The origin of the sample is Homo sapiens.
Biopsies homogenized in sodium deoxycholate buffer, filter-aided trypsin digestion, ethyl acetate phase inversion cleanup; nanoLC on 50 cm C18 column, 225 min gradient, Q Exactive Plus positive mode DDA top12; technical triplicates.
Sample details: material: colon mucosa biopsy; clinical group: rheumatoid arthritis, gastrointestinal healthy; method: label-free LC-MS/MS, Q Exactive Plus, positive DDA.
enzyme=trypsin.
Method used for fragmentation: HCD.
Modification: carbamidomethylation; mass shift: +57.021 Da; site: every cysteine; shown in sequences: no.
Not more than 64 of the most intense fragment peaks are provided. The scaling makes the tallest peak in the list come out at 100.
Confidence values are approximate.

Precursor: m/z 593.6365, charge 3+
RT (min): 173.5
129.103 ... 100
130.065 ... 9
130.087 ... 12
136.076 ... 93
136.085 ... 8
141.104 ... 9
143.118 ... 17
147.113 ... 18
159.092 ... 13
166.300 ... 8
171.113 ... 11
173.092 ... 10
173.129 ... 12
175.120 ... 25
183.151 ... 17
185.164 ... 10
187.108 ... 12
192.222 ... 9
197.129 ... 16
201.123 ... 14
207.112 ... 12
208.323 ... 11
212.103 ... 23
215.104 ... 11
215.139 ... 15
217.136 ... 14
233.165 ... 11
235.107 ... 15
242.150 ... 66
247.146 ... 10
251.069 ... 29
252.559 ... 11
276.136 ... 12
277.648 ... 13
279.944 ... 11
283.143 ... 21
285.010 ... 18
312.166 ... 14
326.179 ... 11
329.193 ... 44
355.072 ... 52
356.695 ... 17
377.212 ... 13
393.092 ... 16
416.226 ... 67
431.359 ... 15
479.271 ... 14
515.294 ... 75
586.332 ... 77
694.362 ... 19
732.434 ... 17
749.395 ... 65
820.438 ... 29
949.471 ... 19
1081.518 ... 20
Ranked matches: {"AGLVFPNMEAYAVSPGR": 0.99}
Modifications: none
Intensity explained: 51%
From protein: Alpha-N-acetylgalactosaminide alpha-2,6-sialyltransferase 6 (ST6GALNAC6, Q969X2)
Taxon: Homo sapiens
Observed mass: 1777.888 Da
Ions assigned: {"136.076": "immonium Y", "586.332": "y6", "515.294": "y5", "416.226": "y4", "242.150": "b3", "749.395": "y7", "329.193": "y3", "820.438": "y8", "175.120": "y1", "212.103": "int(PN)", "949.471": "y9", "143.118": "int(GL-CO)", "235.107": "int(AY)", "312.166": "y3-NH3", "207.112": "int(AY-CO)", "187.108": "int(VS)", "171.113": "int(GL)", "247.146": "int(VF)"}